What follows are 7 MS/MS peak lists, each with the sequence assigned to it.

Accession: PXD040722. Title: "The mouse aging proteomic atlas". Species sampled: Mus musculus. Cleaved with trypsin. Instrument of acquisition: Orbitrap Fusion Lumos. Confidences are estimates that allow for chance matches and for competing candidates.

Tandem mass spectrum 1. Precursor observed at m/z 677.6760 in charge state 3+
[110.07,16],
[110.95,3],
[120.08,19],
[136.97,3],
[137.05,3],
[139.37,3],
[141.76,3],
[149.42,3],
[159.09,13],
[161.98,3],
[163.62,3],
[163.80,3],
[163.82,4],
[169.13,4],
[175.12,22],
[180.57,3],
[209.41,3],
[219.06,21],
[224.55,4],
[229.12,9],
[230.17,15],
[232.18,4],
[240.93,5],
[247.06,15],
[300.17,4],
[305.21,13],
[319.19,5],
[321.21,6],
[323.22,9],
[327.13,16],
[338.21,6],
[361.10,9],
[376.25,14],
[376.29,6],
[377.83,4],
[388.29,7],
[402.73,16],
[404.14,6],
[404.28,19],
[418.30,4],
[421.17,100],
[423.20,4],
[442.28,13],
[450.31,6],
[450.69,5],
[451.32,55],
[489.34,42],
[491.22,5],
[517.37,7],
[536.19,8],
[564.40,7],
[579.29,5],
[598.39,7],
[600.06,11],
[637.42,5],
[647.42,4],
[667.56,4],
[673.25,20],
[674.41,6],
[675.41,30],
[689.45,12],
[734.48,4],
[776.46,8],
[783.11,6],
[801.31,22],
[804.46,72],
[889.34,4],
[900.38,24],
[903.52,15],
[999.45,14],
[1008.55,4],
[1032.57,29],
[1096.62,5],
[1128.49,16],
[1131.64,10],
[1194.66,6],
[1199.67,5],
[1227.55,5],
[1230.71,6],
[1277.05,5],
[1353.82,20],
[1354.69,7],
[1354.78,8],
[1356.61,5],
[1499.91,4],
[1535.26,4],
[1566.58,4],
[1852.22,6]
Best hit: [+304.2071]-ALWEVEVVQHDPC[+45.9877]R
Reliability: strong
Precursor neutral mass: 2030.006 Da
Labelled peaks: 175.12 (y1), 421.17 (y3), 536.19 (y4), 673.25 (y5), 801.31 (y6), 900.38 (y7), 450.69 (y7 2+), 999.45 (y8), 1128.49 (y9), 1227.55 (y10), 1356.61 (y11), 376.25 (b1), 489.34 (b2), 675.41 (b3), 804.46 (b4), 903.52 (b5), 1032.57 (b6), 1131.64 (b7), 1230.71 (b8), 404.14 (y3-NH3), 647.42 (a3), 776.46 (a4), 219.06 (int(PC[+45.9877]-CO)), 229.12 (int(EV)), 247.06 (int(PC[+45.9877])), 110.07 (H immonium), 159.09 (W immonium), 305.21 (cleaved tag)

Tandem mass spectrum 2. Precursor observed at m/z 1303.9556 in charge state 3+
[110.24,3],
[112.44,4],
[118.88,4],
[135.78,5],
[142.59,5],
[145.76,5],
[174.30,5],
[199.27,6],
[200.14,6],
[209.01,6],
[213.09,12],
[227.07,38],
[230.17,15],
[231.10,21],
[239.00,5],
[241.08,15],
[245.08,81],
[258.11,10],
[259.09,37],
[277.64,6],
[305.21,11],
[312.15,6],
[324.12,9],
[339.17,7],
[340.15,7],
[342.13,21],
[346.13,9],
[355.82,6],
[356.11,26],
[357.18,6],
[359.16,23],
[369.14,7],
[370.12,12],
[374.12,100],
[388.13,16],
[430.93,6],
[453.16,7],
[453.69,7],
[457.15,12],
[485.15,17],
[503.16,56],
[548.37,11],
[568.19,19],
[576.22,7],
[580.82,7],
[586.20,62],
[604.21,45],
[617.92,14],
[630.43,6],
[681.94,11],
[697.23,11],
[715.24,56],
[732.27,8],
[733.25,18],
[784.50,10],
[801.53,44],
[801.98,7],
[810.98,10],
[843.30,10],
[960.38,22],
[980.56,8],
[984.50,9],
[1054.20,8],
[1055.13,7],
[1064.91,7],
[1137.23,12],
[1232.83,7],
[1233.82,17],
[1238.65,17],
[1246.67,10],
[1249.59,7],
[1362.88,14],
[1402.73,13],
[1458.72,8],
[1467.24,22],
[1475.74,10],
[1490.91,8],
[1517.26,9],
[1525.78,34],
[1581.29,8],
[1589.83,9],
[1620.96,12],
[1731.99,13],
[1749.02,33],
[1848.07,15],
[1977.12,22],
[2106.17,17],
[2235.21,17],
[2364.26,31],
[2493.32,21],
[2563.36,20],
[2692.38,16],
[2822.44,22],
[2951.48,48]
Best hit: [Acetyl]-SDEETEQVEEEAQEEEEVQEEEK[TMTpro]PRPK[TMTpro]
Reliability: very strong
Formula: C150[13C]14H259N37[15N]4O68
Calculated monoisotopic mass: 3908.8420 Da
Precursor neutral mass: 3908.845 Da
Labelled peaks: 548.37 (y2), 801.53 (y4), 1233.82 (y5), 1362.88 (y6), 681.94 (y6 2+), 1620.96 (y8), 810.98 (y8 2+), 1749.02 (y9), 1848.07 (y10), 1977.12 (y11), 2106.17 (y12), 2235.21 (y13), 2364.26 (y14), 1246.67 (y15 2+), 2563.36 (y16), 2692.38 (y17), 1475.74 (y19 2+), 245.08 (b2), 374.12 (b3), 503.16 (b4), 604.21 (b5), 733.25 (b6), 960.38 (b8), 784.50 (y4-NH3), 1731.99 (y9-NH3), 980.56 (y11-NH3 2+), 1467.24 (y19-NH3 2+), 227.07 (b2-H2O), 356.11 (b3-H2O), 485.15 (b4-H2O), 586.20 (b5-H2O), 715.24 (b6-H2O), 843.30 (b7-H2O), 346.13 (a3), 576.22 (a5), 213.09 (int(ET-H2O)), 231.10 (int(ET)), 241.08 (int(EE-H2O)), 258.11 (int(EQ)), 259.09 (int(EE)), 339.17 (int(EQV-H2O)), 357.18 (int(EQV)), 359.16 (int(TEQ)), 370.12 (int(EEE-H2O)), 388.13 (int(EEE)), 305.21 (cleaved tag)

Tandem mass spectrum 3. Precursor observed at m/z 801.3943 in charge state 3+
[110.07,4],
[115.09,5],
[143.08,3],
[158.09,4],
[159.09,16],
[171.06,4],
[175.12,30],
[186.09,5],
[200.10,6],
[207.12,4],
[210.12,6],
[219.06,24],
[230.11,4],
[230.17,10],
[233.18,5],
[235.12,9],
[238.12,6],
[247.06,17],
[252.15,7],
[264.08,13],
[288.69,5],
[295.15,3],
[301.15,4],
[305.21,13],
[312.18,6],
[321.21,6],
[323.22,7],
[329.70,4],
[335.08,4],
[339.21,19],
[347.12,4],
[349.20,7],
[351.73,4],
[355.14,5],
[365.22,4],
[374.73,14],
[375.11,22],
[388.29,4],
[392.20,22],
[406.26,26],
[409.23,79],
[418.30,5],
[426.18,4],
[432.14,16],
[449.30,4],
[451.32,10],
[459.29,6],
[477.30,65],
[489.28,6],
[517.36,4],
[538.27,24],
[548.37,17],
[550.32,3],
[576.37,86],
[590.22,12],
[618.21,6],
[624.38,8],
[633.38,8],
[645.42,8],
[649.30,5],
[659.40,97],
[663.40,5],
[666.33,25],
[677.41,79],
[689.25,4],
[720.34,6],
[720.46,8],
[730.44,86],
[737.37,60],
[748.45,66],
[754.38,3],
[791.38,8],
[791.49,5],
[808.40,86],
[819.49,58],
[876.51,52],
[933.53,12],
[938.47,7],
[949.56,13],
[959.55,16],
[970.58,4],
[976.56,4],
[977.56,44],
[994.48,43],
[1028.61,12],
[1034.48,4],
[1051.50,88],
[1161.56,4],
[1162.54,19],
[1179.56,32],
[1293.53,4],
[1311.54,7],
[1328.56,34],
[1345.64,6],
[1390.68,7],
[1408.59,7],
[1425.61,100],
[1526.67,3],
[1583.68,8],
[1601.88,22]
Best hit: [+304.2071]-TAVTAAGTPC[+45.9877]QGWAAQEPHR
Reliability: strong
Precursor neutral mass: 2401.161 Da
Labelled peaks: 175.12 (y1), 312.18 (y2), 409.23 (y3), 538.27 (y4), 666.33 (y5), 737.37 (y6), 808.40 (y7), 994.48 (y8), 1051.50 (y9), 1179.56 (y10), 1328.56 (y11), 1425.61 (y12), 1526.67 (y13), 1583.68 (y14), 406.26 (b1), 477.30 (b2), 576.37 (b3), 677.41 (b4), 748.45 (b5), 819.49 (b6), 876.51 (b7), 977.56 (b8), 158.09 (y1-NH3), 295.15 (y2-NH3), 392.20 (y3-NH3), 649.30 (y5-NH3), 720.34 (y6-NH3), 791.38 (y7-NH3), 1034.48 (y9-NH3), 1161.56 (y10-H2O), 1162.54 (y10-NH3), 1311.54 (y11-NH3), 1408.59 (y12-NH3), 459.29 (b2-H2O), 659.40 (b4-H2O), 730.44 (b5-H2O), 959.55 (b8-H2O), 1390.68 (b12-H2O), 449.30 (a2), 548.37 (a3), 720.46 (a5), 791.49 (a6), 949.56 (a8), 115.09 (int(AA-CO)), 143.08 (int(AA)), 186.09 (int(QG)), 200.10 (int(AQ)), 207.12 (int(PH-CO)), 219.06 (int(PC[+45.9877]-CO)), 230.11 (int(AGT)), 235.12 (int(PH)), 247.06 (int(PC[+45.9877])), 301.15 (int(TAAG)), 335.08 (int(C[+45.9877]QG)), 375.11 (int(PC[+45.9877]Q)), 432.14 (int(PC[+45.9877]QG)), 618.21 (int(PC[+45.9877]QGW)), 689.25 (int(PC[+45.9877]QGWA)), 110.07 (H immonium), 159.09 (W immonium), 305.21 (cleaved tag)

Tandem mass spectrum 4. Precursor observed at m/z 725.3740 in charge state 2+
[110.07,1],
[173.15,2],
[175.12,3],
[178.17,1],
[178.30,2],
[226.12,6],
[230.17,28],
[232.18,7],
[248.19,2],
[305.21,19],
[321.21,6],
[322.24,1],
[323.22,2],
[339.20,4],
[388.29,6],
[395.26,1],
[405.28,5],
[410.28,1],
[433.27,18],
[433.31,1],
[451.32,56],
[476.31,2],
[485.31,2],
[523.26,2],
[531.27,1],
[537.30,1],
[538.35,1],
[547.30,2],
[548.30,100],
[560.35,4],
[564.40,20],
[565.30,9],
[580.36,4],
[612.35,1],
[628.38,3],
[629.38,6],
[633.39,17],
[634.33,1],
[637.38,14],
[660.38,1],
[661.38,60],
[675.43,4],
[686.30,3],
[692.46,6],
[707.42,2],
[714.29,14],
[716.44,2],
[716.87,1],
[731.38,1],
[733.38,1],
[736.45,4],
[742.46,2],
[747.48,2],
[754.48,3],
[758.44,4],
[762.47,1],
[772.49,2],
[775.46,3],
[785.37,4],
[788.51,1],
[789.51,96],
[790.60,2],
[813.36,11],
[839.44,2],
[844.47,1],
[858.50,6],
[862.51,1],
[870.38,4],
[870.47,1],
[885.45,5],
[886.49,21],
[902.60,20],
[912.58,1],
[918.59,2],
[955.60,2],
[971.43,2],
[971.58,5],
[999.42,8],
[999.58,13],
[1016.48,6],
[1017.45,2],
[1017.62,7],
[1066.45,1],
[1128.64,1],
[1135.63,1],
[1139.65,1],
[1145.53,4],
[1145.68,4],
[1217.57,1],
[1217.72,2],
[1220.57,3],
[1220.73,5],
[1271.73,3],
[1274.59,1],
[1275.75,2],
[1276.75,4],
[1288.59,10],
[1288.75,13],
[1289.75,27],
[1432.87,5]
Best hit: [+304.2071]-EMC[+45.9877]VGEK[+304.2071]
Reliability: strong
Precursor neutral mass: 1448.733 Da
Labelled peaks: 451.32 (y1), 580.36 (y2), 637.38 (y3), 736.45 (y4), 885.45 (y5), 1016.48 (y6), 565.30 (b2), 714.29 (b3), 813.36 (b4), 870.38 (b5), 999.42 (b6), 433.31 (y1-H2O), 537.30 (a2), 686.30 (a3), 785.37 (a4), 971.43 (a6), 305.21 (cleaved tag)

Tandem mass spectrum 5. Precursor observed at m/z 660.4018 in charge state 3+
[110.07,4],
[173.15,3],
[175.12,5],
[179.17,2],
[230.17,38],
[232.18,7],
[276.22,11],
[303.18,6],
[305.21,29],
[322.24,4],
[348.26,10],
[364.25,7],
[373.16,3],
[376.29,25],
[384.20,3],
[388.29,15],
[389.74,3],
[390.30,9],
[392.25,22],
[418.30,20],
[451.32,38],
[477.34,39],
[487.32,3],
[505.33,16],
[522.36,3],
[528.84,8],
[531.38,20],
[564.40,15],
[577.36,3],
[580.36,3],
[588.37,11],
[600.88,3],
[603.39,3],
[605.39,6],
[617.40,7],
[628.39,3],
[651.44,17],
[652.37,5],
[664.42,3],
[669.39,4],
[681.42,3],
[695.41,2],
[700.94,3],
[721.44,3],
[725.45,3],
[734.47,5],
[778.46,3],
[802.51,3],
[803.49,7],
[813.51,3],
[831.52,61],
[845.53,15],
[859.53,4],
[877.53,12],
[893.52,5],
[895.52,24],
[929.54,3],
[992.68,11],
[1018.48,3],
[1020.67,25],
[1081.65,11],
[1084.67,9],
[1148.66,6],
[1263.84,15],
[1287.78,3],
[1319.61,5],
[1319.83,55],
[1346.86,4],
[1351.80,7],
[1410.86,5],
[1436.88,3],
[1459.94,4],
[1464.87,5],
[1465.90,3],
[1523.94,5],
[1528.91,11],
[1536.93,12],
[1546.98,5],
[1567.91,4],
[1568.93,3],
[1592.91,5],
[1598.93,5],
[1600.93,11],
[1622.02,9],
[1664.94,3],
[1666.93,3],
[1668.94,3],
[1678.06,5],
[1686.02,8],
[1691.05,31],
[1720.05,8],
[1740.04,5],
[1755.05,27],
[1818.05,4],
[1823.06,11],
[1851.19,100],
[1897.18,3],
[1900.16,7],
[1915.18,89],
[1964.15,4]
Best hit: [TMTpro]-SIM[Oxidation]K[TMTpro]PM[Oxidation]SLK[TMTpro]
Reliability: very strong
Formula: C69[13C]21H158N14[15N]6O23S2
Calculated monoisotopic mass: 1978.1777 Da
Precursor neutral mass: 1978.184 Da
Labelled peaks: 451.32 (y1), 564.40 (y2), 651.44 (y3), 895.52 (y5), 664.42 (y6 2+), 392.25 (b1), 505.33 (b2), 652.37 (b3), 1084.67 (b4), 734.47 (y4-CH4SO), 831.52 (y5-CH4SO), 1410.86 (y7-CH4SO), 1523.94 (y8-CH4SO), 487.32 (b2-H2O), 588.37 (b3-CH4SO), 1020.67 (b4-CH4SO), 1351.80 (b7-CH4SO), 1464.87 (b8-CH4SO), 364.25 (a1), 477.34 (a2), 305.21 (cleaved tag)

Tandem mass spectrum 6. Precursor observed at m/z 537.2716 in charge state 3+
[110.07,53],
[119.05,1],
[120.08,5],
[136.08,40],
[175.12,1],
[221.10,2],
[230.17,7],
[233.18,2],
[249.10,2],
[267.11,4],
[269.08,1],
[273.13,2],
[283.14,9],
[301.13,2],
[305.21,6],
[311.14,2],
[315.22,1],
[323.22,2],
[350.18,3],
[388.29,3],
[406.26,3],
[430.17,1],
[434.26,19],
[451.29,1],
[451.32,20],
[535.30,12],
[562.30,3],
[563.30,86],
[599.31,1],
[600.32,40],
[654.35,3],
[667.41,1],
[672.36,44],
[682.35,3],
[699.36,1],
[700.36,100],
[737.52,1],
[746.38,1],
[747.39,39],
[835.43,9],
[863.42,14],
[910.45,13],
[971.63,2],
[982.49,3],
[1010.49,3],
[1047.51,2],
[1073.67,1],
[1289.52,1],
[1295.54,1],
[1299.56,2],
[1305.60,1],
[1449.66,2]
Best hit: [+304.2071]-EEHYFC[+45.9877]K[+304.2071]
Reliability: strong
Precursor neutral mass: 1608.793 Da
Labelled peaks: 451.32 (y1), 600.32 (y2), 747.39 (y3), 910.45 (y4), 1047.51 (y5), 434.26 (b1), 563.30 (b2), 700.36 (b3), 863.42 (b4), 1010.49 (b5), 682.35 (b3-H2O), 406.26 (a1), 535.30 (a2), 672.36 (a3), 835.43 (a4), 982.49 (a5), 249.10 (int(EH-H2O)), 267.11 (int(EH)), 273.13 (int(HY-CO)), 283.14 (int(YF-CO)), 301.13 (int(HY)), 311.14 (int(YF)), 430.17 (int(EHY)), 110.07 (H immonium), 120.08 (F immonium), 136.08 (Y immonium), 305.21 (cleaved tag)

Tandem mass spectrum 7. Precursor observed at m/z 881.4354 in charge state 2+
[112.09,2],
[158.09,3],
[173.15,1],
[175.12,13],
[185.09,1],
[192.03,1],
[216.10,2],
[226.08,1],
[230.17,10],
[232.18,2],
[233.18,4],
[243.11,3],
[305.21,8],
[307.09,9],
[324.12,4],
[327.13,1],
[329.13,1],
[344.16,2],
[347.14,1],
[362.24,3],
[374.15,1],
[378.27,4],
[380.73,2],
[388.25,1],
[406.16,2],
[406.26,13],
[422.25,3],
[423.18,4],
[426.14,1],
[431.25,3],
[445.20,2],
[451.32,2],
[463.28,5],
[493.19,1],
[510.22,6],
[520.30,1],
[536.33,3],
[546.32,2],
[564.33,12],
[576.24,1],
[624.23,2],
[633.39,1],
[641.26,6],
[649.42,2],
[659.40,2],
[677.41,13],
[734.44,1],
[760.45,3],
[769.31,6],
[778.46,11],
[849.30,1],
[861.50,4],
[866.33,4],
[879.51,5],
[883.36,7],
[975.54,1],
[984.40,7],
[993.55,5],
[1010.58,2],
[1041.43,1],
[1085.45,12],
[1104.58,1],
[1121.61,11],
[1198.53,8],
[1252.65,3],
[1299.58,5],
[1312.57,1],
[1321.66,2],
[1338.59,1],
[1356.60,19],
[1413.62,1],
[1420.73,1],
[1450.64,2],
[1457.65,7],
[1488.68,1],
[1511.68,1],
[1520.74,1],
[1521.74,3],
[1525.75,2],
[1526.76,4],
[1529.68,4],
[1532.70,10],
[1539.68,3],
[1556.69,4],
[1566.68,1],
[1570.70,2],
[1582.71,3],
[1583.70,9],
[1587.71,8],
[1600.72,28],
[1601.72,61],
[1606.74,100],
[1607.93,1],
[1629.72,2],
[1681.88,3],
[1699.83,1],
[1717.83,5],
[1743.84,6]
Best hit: [+304.2071]-TGTLTTNQMSVC[+45.9877]R
Reliability: strong
Precursor neutral mass: 1760.856 Da
Labelled peaks: 175.12 (y1), 324.12 (y2), 423.18 (y3), 510.22 (y4), 641.26 (y5), 769.31 (y6), 883.36 (y7), 984.40 (y8), 1085.45 (y9), 1198.53 (y10), 1299.58 (y11), 1356.60 (y12), 406.26 (b1), 463.28 (b2), 564.33 (b3), 677.41 (b4), 778.46 (b5), 879.51 (b6), 993.55 (b7), 1121.61 (b8), 1252.65 (b9), 158.09 (y1-NH3), 307.09 (y2-NH3), 406.16 (y3-NH3), 493.19 (y4-NH3), 624.23 (y5-NH3), 866.33 (y7-NH3), 1338.59 (y12-H2O), 546.32 (b3-H2O), 659.40 (b4-H2O), 760.45 (b5-H2O), 861.50 (b6-H2O), 975.54 (b7-H2O), 1104.58 (b8-NH3), 1321.66 (b10-H2O), 1420.73 (b11-H2O), 378.27 (a1), 536.33 (a3), 649.42 (a4), 329.13 (int(QMS-H2O)), 344.16 (int(TNQ)), 347.14 (int(QMS)), 374.15 (int(NQM)), 445.20 (int(TTNQ)), 112.09 (R-NH3 immonium), 305.21 (cleaved tag)